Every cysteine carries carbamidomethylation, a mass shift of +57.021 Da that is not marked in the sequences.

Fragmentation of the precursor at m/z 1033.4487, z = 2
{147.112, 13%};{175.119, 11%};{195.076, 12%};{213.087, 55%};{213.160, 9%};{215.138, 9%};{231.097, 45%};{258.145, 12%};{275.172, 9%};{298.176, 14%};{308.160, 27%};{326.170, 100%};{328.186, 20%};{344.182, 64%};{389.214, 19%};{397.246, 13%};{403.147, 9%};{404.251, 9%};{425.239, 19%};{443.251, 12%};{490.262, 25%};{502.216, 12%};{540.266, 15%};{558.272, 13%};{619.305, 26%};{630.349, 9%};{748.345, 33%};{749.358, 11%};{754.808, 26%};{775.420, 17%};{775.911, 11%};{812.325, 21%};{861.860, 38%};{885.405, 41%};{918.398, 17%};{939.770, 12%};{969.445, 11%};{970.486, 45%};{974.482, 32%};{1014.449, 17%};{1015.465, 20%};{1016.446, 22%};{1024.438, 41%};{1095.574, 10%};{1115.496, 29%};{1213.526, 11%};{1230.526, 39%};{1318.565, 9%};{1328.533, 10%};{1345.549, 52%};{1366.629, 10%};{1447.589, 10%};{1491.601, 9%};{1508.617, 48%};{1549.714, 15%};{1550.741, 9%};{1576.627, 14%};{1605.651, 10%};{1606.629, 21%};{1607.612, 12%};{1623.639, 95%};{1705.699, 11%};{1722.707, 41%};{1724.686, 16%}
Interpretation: ETIVDYDDTEHEETNQK (99%)
PTMs: none; Formula: C85H128N22O38; Precursor error: +3.3 ppm; Bonds covered: 15 of 16; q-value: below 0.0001; Observed mass: 2064.883 Da; Order taken from the database: E1-T2
Annotated peaks: 147.112 (y1); 275.172 (y2); 389.214 (y3); 490.262 (y4); 619.305 (y5); 748.345 (y6); 885.405 (y7); 1014.449 (y8); 1115.496 (y9); 1230.526 (y10); 1345.549 (y11); 1508.617 (y12); 754.808 (y12++); 1623.639 (y13); 812.325 (y13++); 1722.707 (y14); 861.860 (y14++); 918.398 (y15++); 231.097 (b2); 344.182 (b3); 443.251 (b4); 558.272 (b5); 1447.589 (b12); 1576.627 (b13); 258.145 (y2-NH3); 1328.533 (y11-NH3); 213.087 (b2-H2O); 326.170 (b3-H2O); 425.239 (b4-H2O); 540.266 (b5-H2O); 1024.438 (prec-H2O++); 213.160 (int(IV)); 215.138 (int(TI)); 328.186 (int(IVD))

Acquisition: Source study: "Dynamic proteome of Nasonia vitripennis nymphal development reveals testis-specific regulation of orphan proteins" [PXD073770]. This sample is of Nasonia vitripennis origin. enzyme=trypsin. Tandem mass spectra were obtained on Q Exactive HF.